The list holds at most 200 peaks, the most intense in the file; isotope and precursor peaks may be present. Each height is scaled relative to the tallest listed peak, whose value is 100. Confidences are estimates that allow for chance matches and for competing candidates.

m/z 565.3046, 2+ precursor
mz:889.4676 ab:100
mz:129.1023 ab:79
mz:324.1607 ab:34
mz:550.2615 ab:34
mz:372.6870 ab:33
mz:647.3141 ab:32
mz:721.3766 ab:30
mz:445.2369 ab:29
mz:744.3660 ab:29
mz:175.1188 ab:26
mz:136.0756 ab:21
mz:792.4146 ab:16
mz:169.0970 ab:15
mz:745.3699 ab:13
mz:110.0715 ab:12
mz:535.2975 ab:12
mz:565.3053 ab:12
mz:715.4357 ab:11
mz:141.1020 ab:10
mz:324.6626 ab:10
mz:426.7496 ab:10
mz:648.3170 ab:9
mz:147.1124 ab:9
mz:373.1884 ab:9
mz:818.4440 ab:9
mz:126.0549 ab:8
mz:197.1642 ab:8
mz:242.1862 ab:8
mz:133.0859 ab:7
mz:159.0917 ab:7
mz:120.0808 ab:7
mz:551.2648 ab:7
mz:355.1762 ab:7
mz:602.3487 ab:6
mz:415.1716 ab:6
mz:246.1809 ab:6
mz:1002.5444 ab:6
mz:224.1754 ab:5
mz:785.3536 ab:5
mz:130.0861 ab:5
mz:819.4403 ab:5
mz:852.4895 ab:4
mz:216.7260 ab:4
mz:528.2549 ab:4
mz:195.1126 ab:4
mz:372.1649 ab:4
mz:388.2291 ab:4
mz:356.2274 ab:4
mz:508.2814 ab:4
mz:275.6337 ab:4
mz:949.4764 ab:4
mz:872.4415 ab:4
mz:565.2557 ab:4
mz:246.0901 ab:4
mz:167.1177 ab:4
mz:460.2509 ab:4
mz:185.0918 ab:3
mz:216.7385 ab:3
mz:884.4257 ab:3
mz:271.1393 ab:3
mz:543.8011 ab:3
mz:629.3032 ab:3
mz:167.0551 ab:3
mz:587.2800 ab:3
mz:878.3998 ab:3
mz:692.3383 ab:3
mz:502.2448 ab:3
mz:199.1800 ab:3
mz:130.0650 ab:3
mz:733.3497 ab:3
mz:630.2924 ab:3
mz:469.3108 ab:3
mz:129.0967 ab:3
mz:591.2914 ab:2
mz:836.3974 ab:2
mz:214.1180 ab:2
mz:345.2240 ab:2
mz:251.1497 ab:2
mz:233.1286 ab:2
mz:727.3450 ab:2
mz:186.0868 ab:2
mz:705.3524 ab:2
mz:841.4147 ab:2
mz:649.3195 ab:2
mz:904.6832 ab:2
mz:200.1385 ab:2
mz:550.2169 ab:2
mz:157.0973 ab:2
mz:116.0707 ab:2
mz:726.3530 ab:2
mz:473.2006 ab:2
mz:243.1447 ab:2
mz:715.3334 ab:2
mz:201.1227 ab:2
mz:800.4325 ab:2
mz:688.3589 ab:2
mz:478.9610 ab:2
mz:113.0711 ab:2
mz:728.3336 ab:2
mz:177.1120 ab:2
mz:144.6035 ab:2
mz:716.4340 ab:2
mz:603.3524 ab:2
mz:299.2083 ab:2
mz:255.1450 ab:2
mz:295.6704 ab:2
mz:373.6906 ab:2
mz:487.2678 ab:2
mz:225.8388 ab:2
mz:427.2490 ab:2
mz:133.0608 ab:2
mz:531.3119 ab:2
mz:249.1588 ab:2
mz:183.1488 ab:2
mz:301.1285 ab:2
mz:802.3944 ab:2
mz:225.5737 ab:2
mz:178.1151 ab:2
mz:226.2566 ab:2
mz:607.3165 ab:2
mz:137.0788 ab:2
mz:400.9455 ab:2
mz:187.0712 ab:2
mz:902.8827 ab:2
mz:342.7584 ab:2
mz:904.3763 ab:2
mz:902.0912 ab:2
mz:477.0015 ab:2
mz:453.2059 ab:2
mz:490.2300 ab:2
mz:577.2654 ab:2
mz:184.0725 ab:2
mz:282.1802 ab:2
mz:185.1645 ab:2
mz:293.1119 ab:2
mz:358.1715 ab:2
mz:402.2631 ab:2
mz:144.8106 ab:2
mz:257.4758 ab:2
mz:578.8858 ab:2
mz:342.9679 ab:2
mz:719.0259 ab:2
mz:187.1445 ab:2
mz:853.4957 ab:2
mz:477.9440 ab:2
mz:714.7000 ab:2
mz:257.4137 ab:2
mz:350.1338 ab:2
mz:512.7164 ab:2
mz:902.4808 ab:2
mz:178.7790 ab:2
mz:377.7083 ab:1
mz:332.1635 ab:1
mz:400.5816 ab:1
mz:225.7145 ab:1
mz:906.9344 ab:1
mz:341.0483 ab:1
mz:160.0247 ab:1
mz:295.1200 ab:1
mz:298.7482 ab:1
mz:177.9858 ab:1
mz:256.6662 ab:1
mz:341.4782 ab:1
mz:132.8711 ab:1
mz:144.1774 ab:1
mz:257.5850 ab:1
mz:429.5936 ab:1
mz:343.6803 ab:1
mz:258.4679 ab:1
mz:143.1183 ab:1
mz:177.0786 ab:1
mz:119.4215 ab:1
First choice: (carb)-AYHLAEGVVK (35%)
Fragment annotation: 129.1023 [y1-H2O+] | 136.0756 [imm Y] | 110.0715 [imm H] | 565.3053 [precursor++] | 715.4357 [y7+] | 426.7496 [y8++] | 147.1124 [y1+] | 602.3487 [y6+] | 415.1716 [b3+] | 246.1809 [y2+] | 785.3536 [b7+] | 130.0861 [y1-NH3+] | 852.4895 [y8+] | 528.2549 [b4+] | 508.2814 [y9++] | 884.4257 [b8+] | 728.3336 [b6+] | 716.4340 [y7+ isotope] | 603.3524 [y6+ isotope] | 427.2490 [y8++ isotope] | 531.3119 [y5+] | 137.0788 [imm Y isotope] | 853.4957 [y8+ isotope]

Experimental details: Sample source (organism): Phaffia rhodozyma. Recorded for this sample: strain: CBS 6938; genotype: wild type; material: cells; time: 12 h culture; extract: K-ε-GG ubiquitin remnant peptide enrichment. Proteolytic enzyme: trypsin. Mass spectrometer Q Exactive HF-X, fragmentation HCD.